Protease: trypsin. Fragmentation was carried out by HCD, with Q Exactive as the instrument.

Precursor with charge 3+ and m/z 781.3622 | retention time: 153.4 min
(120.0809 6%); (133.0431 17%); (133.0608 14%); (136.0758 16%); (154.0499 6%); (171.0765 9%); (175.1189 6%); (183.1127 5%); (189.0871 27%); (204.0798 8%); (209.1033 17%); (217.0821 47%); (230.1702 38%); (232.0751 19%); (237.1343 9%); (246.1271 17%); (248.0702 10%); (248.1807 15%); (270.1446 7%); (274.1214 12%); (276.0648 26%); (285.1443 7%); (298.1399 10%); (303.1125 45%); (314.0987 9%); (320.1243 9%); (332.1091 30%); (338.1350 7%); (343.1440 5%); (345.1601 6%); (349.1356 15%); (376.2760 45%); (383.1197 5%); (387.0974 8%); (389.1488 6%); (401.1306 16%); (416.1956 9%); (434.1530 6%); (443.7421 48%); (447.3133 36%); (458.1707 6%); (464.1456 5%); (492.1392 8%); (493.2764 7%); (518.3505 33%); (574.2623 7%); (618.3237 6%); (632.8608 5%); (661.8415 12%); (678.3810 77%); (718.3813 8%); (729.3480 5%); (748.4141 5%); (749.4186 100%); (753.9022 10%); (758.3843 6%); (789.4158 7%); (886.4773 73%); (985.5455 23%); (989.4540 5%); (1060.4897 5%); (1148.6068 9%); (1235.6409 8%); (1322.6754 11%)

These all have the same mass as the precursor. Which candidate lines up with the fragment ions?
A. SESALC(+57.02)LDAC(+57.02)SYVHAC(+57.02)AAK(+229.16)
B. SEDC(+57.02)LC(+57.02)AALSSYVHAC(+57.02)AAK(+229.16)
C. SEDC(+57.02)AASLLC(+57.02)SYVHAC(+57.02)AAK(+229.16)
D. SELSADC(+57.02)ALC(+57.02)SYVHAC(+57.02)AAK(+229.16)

(B)
Per candidate, the matched b and y ions number 13 for A, 20 for B, 15 for C and 13 for D.

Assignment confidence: 0.99
Assignments: {"749.42": "y5", "678.38": "y4", "886.48": "y6", "443.74": "y6(2+)", "217.08": "b2", "376.28": "y1", "303.11": "int C(+57.02)AA", "230.17": "cleaved tag", "447.31": "y2", "518.35": "y3", "332.11": "b3", "189.09": "a2", "276.06": "int DC(+57.02)", "985.55": "y7", "232.08": "int C(+57.02)A", "133.04": "imm C(cam)", "246.13": "int C(+57.02)L-CO", "209.10": "int HA", "136.08": "imm Y", "274.12": "int C(+57.02)L", "661.84": "y10(2+)", "1322.68": "y10", "248.07": "int DC(+57.02)-CO", "753.90": "y12(2+)", "320.12": "int SSY-H2O", "314.10": "b3-H2O", "237.13": "int VH", "416.20": "int LC(+57.02)AA", "1148.61": "y8", "204.08": "int C(+57.02)A-CO", "1235.64": "y9", "492.14": "b4", "718.38": "y11(2+)", "789.42": "y13(2+)", "493.28": "y7(2+)", "338.14": "int SSY", "434.15": "int C(+57.02)LC(+57.02)", "389.15": "int DC(+57.02)L", "345.16": "int LC(+57.02)A", "618.32": "y9(2+)", "464.15": "a4"}